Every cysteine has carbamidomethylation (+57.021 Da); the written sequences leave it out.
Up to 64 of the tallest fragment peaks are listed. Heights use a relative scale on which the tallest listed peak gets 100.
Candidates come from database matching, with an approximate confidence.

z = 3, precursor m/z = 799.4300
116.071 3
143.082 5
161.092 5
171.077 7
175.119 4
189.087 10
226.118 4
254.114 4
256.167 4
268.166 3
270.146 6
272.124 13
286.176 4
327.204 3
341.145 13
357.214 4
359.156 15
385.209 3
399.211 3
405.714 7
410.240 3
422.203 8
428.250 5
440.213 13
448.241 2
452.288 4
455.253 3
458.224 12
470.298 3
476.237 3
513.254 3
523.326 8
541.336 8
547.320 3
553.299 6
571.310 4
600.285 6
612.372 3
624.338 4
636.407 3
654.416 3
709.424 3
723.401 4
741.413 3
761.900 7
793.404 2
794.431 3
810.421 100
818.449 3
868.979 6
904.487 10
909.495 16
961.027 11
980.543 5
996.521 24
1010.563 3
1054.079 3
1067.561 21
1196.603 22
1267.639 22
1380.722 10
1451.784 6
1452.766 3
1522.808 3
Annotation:
mz,ion
175.12,y1
399.21,y3
513.25,y4
600.29,y5
810.42,y7
405.71,y7^2
909.50,y8
455.25,y8^2
996.52,y9
1067.56,y10
1196.60,y11
1267.64,y12
1380.72,y13
1522.81,y15
761.90,y15^2
818.45,y16^2
868.98,y17^2
904.49,y18^2
961.03,y19^2
1010.56,y20^2
1054.08,y21^2
189.09,b2
476.24,b5
793.40,y7-17
171.08,b2-18
272.12,b3-18
359.16,b4-18
458.22,b5-18
571.31,b6-18
161.09,a2
448.24,a5
143.08,internal-AA
256.17,internal-LAA
268.17,internal-LAT-18
286.18,internal-LAT
327.20,internal-AALA
357.21,internal-ATLA
385.21,internal-ALAE
Suggested sequence: STTSVLATLAALAEASVPLSNSHR
Posterior probability: 99%
Molecular formula: C102H174N30O36; Calculated mass: 2395.2707 Da; Precursor mass error: -1.1 ppm; Explained intensity: 75%; Protein match: GA-binding protein subunit beta-2 (GABPB2, Q8TAK5); Position in protein: 220-243; Organism: Homo sapiens; Order not shown by the fragments: S1-T2, P18-L19, S22-H23

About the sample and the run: Sample species: Homo sapiens. Precursor fragmentation: HCD.